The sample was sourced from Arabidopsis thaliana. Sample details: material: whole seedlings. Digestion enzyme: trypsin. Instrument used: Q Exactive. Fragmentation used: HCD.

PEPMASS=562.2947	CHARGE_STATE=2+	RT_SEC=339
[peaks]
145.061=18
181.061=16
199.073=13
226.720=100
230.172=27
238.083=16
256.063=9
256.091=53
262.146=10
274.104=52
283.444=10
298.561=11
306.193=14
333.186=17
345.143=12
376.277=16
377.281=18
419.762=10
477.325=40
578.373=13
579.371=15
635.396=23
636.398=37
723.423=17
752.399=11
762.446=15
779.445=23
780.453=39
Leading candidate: [+42.0106]-SSGAGSGTTK[+229.1629]
Confidence: good
Chemical formula: C42[13C]4H79N12[15N]O19
Calculated mass: 1122.5720 Da
Intensity explained: 42%
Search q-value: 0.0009
Protein: Probable histone H2AXb (At1g54690, Q9S9K7)
Location: 2-11
Peak labels: b2-H2O+ (199.07), tag ion (230.17), b3-H2O+ (256.09), b3+ (274.10), b4+ (345.14), y1+ (376.28), y2+ (477.33), y3+ (578.37), y4+ (635.40), y6+ (779.45)